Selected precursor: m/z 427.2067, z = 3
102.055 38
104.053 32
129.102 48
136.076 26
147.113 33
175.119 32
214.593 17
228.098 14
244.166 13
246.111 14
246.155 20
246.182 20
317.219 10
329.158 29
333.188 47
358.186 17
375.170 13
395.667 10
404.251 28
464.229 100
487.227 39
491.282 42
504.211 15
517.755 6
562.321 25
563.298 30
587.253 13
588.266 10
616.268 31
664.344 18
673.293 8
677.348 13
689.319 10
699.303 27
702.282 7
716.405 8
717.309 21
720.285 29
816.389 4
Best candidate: RSNEETVMSAR (confidence 99%)
Modified residues: none
Molecular formula: C49H86N18O20S
Theoretical neutral mass: 1278.5986 Da
Source protein: Nuclear speckle splicing regulatory protein 1 (Nsrp1, Q5NCR9)
Position in protein: 510-520
Species: Mus musculus
Order not fixed by the main ion series: R1-N3
Ion assignments: imm. E 102.055; imm. M 104.053; y1+ 175.119; y2+ 246.155; y3+ 333.188; b3+ 358.186; y4+ 464.229; b4+ 487.227; y5+ 563.298; b5+ 616.268; y6+ 664.344; a6+ 689.319; b6-H2O+ 699.303; b6+ 717.309; b7+ 816.389
Another precursor seems to contribute: KMDETDASSAVK, 3+, precursor 427.87. Ions: y1+ 147.113; y2+ 246.182; y3+ 317.219; b3+ 375.170; y4+ 404.251; y5+ 491.282; b4+ 504.211; y6+ 562.321; y7+ 677.348; b6+ 720.285

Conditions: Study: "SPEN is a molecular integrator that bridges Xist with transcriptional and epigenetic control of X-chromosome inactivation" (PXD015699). The analysed material came from Mus musculus. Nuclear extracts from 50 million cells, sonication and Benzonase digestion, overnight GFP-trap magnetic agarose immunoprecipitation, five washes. Sample details: material: nuclear extract; extract: GFP-trap immunoprecipitate. Digestion of the proteins employed trypsin. Spectra were acquired by HCD fragmentation; the instrument was Q Exactive HF-X.